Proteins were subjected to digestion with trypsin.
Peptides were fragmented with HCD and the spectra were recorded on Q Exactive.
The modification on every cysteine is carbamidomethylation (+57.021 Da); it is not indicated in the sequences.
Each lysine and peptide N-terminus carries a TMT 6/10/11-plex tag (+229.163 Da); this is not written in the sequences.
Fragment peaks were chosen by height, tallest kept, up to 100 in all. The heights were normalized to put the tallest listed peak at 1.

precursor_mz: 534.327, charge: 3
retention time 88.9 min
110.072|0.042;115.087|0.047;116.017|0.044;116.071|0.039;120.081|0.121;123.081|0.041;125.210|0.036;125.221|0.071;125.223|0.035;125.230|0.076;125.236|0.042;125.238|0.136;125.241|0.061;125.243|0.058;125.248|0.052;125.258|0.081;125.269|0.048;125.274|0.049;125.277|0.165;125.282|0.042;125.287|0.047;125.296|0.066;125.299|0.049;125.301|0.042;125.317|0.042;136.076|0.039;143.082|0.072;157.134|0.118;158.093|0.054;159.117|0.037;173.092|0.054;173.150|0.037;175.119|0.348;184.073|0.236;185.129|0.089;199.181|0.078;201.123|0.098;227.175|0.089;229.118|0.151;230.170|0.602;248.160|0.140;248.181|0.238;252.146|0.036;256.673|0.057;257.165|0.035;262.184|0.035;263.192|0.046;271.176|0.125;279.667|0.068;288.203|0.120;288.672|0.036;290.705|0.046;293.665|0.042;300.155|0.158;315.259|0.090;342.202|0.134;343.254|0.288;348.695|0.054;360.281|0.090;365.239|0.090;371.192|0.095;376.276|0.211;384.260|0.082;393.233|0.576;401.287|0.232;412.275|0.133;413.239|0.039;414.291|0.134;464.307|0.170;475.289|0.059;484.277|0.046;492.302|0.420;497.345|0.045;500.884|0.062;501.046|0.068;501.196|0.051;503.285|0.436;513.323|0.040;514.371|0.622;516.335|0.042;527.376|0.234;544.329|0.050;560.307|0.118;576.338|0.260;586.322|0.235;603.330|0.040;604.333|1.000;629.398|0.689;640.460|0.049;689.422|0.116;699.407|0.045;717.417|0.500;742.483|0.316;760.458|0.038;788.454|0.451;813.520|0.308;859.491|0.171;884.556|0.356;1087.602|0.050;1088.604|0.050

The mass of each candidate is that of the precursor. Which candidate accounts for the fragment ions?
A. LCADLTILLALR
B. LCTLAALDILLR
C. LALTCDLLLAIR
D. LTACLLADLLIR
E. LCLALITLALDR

The answer is B. Matched b and y fragment ions: 4 for A, 15 for B, 7 for C, 9 for D and 3 for E.

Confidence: 99%
Annotation:
ion	m/z
b3	604.333
y5	629.398
y4	514.371
cleaved tag	230.170
b4	717.417
b5	788.454
b2	503.285
y8	884.556
y1	175.119
y6	742.483
y7	813.520
b1	343.254
a3	576.338
b3-18	586.322
y3	401.287
b6	859.491
int. ALD	300.155
int. LD	229.118
int. LDI	342.202
y2-17	271.176
y2	288.203
int. LA-28	157.134
a4	689.422
int. LD-28	201.123
int. AALD	371.192
a1	315.259
int. IL	227.175
int. LA	185.129
y3-17	384.260
int. IL-28	199.181
int. AA	143.082
a2	475.289
y1-17	158.093
b8+i	1088.604
b8	1087.602
int. AA-28	115.087
b4-18	699.407
y4-17	497.345
int. ALDI	413.239
a5	760.458